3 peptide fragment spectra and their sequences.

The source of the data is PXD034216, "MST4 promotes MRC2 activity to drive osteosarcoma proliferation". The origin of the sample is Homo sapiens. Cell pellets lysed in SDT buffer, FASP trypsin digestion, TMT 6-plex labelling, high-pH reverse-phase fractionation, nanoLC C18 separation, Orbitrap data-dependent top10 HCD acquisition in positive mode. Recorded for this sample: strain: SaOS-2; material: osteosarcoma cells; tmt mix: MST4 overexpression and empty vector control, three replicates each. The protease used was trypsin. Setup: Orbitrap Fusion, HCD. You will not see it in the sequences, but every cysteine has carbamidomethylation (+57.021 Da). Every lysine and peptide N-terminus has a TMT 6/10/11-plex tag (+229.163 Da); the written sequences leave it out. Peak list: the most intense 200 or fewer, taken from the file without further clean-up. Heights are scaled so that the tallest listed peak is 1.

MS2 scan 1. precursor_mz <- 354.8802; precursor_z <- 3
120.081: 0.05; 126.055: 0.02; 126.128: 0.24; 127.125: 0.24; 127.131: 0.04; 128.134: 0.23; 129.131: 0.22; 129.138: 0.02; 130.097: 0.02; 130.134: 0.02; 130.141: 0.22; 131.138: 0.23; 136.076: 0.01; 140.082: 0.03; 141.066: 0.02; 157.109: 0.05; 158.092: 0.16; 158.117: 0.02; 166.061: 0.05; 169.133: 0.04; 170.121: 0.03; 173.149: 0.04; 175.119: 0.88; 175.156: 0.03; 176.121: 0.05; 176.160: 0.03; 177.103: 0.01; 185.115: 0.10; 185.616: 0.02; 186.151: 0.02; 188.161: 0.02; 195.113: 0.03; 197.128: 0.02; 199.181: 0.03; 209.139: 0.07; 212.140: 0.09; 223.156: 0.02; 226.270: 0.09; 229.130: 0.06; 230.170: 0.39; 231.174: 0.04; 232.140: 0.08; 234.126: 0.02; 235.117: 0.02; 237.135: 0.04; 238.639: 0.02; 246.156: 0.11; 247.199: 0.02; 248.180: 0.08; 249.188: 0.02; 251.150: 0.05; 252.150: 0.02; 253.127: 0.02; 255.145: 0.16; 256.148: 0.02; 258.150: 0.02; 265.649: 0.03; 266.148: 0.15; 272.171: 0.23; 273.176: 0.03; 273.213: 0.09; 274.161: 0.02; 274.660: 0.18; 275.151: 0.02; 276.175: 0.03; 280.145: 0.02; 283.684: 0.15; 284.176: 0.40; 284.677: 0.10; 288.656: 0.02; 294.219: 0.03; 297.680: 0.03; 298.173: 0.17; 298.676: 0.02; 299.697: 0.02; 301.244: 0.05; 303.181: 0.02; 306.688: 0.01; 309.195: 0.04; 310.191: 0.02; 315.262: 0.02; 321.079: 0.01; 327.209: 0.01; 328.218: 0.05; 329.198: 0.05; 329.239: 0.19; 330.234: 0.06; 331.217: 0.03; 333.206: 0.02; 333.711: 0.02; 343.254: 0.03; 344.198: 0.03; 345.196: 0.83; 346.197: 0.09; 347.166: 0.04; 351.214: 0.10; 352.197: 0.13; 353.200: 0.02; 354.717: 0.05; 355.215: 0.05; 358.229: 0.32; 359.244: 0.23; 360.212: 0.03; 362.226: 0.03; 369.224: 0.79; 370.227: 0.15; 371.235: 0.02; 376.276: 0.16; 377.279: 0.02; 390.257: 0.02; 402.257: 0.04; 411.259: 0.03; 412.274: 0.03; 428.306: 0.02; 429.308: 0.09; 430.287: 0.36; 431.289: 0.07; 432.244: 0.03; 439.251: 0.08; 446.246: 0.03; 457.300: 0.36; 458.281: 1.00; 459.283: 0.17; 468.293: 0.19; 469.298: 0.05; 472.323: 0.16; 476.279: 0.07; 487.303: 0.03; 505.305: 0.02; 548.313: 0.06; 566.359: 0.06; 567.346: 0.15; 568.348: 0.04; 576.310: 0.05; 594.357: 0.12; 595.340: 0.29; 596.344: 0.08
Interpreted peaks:
mz,ion
175.119,y1+ +R
272.171,y2+ +P
369.224,y3+ +P
185.115,y3++
468.293,y4+ +V
303.181,y5++ +H
345.196,b1+ +D
458.281,b2+ +I
595.340,b3+ +H
298.173,b3++
157.109,y1-H2O+
158.092,y1-NH3+
255.145,y2-NH3+
351.214,y3-H2O+
352.197,y3-NH3+
430.287,a2+
567.346,a3+
169.133,internal VP-CO
195.113,internal PP
197.128,internal VP
209.139,internal HV-CO
223.156,internal IH-CO
237.135,internal HV
251.150,internal IH
230.170,whole tag
126.128,reporter ion
127.125,reporter ion
127.131,reporter ion
128.134,reporter ion
129.131,reporter ion
129.138,reporter ion
130.134,reporter ion
130.141,reporter ion
131.138,reporter ion
176.121,y1+ isotope
185.616,y3++ isotope
231.174,whole tag isotope
256.148,y2-NH3+ isotope
273.176,y2+ isotope
298.676,b3++ isotope
346.197,b1+ isotope
353.200,y3-NH3+ isotope
370.227,y3+ isotope
431.289,a2+ isotope
459.283,b2+ isotope
469.298,y4+ isotope
568.348,a3+ isotope
596.344,b3+ isotope
Leading candidate: DIHVPPR 0.99

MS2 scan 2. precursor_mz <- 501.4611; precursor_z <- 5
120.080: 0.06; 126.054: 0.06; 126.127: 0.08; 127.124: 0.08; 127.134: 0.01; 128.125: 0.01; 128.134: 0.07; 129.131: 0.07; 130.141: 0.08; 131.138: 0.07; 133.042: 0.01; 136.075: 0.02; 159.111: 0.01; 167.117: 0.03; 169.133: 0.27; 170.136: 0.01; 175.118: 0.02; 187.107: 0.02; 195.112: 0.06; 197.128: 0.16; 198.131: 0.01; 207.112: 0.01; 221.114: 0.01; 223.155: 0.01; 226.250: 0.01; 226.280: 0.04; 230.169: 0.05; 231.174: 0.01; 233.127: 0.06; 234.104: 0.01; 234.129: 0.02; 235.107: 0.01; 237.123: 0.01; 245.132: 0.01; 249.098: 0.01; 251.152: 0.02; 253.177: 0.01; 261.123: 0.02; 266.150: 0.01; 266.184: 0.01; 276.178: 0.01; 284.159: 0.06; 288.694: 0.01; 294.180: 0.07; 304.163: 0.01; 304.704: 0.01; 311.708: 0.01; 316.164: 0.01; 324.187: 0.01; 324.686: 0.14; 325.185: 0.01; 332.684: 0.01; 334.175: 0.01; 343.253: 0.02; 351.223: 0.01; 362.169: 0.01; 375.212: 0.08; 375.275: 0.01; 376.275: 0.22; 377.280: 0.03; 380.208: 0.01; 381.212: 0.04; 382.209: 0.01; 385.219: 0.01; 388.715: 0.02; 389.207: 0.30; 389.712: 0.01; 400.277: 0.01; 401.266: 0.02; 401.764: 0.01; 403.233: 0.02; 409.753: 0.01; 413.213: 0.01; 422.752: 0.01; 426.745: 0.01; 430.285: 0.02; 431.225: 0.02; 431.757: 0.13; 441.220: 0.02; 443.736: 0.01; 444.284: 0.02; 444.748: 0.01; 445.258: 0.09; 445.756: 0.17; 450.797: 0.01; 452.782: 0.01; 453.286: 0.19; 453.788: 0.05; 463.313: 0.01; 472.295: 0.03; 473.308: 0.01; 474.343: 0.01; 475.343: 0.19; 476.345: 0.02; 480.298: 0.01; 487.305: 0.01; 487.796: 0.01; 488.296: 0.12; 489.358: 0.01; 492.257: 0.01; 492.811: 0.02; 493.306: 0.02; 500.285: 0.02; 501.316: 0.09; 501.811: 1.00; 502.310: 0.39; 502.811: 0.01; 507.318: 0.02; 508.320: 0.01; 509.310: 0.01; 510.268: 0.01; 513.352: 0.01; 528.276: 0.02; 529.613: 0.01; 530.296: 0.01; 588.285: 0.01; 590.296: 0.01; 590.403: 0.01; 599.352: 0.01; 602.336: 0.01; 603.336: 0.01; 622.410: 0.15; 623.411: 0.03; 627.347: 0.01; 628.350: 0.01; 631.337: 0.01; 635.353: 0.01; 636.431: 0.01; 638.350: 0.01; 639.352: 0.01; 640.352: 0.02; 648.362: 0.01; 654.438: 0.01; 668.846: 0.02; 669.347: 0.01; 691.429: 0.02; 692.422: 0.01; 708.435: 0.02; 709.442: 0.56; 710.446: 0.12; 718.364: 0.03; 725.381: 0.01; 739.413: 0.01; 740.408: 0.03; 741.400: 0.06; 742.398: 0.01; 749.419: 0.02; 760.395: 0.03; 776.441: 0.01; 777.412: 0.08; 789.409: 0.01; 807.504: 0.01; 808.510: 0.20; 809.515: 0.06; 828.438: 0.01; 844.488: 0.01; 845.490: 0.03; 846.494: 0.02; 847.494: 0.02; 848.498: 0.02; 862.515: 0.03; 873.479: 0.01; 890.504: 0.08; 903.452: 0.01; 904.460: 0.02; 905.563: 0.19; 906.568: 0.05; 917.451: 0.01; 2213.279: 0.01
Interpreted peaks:
mz,ion
175.118,y1+ +R
304.163,y2+ +E
441.220,y3+ +H
221.114,y3++
588.285,y4+ +F
668.846,y8++
725.381,y9++ +I
529.613,y10+++ +H
343.253,b1+ +L
472.295,b2+ +E
603.336,b3+ +M
718.364,b4+ +D
789.409,b5+ +A
917.451,b6+ +Q
120.080,Imm-F
230.169,whole tag
126.127,reporter ion
127.124,reporter ion
127.134,reporter ion
128.125,reporter ion
128.134,reporter ion
129.131,reporter ion
130.141,reporter ion
131.138,reporter ion
231.174,whole tag isotope
669.347,y8++ isotope
Leading candidate: LEMDAQHIKDEFFHER 0.90

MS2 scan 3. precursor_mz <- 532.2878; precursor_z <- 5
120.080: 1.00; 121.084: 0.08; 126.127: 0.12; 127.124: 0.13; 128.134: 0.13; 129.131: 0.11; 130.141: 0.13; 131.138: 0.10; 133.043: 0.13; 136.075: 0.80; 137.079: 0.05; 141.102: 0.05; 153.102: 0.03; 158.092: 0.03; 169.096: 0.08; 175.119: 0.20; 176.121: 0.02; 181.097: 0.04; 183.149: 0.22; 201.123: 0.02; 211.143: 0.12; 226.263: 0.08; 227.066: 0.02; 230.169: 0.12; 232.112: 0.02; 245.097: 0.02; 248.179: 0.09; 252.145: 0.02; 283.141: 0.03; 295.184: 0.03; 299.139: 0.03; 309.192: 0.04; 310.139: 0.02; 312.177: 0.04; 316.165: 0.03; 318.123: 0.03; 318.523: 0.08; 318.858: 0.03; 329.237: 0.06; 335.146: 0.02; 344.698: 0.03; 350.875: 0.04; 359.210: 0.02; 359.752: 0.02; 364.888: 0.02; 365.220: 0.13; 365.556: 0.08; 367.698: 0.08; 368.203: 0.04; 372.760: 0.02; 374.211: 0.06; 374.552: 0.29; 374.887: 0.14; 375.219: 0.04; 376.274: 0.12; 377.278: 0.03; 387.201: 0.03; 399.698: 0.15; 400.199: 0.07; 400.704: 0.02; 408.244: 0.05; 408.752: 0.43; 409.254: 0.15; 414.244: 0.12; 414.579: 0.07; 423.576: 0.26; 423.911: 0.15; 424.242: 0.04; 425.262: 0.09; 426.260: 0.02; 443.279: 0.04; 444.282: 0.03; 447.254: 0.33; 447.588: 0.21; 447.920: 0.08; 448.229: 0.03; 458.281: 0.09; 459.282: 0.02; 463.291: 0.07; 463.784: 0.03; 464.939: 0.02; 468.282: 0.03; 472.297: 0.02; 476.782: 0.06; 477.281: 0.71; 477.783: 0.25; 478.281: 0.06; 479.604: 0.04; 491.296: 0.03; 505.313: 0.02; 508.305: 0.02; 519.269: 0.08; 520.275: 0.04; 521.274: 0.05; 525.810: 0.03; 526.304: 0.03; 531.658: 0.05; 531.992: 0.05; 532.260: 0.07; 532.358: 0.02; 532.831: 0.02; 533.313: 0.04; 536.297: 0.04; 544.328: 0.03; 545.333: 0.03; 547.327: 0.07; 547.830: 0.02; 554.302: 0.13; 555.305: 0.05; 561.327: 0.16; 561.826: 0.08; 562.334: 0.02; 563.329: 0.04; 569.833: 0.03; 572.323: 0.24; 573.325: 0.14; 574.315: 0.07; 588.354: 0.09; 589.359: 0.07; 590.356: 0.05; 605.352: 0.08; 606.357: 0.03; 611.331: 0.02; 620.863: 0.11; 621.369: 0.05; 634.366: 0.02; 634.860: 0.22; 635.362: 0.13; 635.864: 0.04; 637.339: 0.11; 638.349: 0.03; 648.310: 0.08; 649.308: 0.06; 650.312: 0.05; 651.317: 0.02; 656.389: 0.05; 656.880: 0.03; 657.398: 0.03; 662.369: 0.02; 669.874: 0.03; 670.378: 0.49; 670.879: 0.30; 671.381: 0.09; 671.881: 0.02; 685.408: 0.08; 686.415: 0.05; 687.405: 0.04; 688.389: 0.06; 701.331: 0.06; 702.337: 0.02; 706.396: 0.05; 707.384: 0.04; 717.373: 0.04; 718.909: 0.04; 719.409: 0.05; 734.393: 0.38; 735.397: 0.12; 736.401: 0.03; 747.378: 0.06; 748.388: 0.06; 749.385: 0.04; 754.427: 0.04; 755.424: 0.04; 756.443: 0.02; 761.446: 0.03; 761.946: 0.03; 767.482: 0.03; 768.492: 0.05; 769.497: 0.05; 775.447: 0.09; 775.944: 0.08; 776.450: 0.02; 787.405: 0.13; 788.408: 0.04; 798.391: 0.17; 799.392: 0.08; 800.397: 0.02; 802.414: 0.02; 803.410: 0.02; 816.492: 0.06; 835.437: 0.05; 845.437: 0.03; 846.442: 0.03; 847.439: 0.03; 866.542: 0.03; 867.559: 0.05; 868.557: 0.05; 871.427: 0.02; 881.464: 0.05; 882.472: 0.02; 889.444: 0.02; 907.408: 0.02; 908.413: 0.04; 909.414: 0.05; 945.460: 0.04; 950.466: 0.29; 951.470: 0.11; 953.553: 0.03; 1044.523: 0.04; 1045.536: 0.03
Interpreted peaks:
mz,ion
175.119,y1+ +R
312.177,y2+ +H
425.262,y3+ +L
554.302,y4+ +E
798.391,y6+ +PM[Oxidation]
399.698,y6++
945.460,y7+ +F
816.492,b3+ +NKD
408.752,b3++
953.553,b4+ +H
477.281,b4++
318.523,b4+++
525.810,b5++ +P
350.875,b5+++
561.327,b6++ +A
374.552,b6+++
634.860,b7++ +F
423.576,b7+++
670.378,b8++ +A
447.254,b8+++
718.909,b9++ +P
479.604,b9+++
775.447,b10++ +L
158.092,y1-NH3+
536.297,y4-H2O+
637.339,y5-CH4SO+
734.393,y6-CH4SO+
367.698,y6-CH4SO++
881.464,y7-CH4SO+
1044.523,y8-CH4SO+
141.102,internal PA-CO
169.096,internal PA
183.149,internal PL-CO
211.143,internal PL
245.097,internal PM[Oxidation]
316.165,internal PAF
387.201,internal PAFA
521.274,internal PLYF
120.080,Imm-F
136.075,Imm-Y
230.169,whole tag
126.127,reporter ion
127.124,reporter ion
128.134,reporter ion
129.131,reporter ion
130.141,reporter ion
131.138,reporter ion
121.084,Imm-F isotope
137.079,Imm-Y isotope
176.121,y1+ isotope
318.858,b4+++ isotope
368.203,y6-CH4SO++ isotope
374.887,b6+++ isotope
375.219,b6+++ 2nd isotope
400.199,y6++ isotope
400.704,y6++ 2nd isotope
409.254,b3++ isotope
423.911,b7+++ isotope
424.242,b7+++ 2nd isotope
447.588,b8+++ isotope
447.920,b8+++ 2nd isotope
477.783,b4++ isotope
478.281,b4++ 2nd isotope
555.305,y4+ isotope
561.826,b6++ isotope
635.362,b7++ isotope
635.864,b7++ 2nd isotope
670.879,b8++ isotope
671.381,b8++ 2nd isotope
671.881,b8++ 3rd isotope
719.409,b9++ isotope
735.397,y6-CH4SO+ isotope
736.401,y6-CH4SO+ 2nd isotope
775.944,b10++ isotope
776.450,b10++ 2nd isotope
799.392,y6+ isotope
800.397,y6+ 2nd isotope
882.472,y7-CH4SO+ isotope
1045.536,y8-CH4SO+ isotope
Leading candidate: NKDHPAFAPLYFPM[Oxidation]ELHR 0.99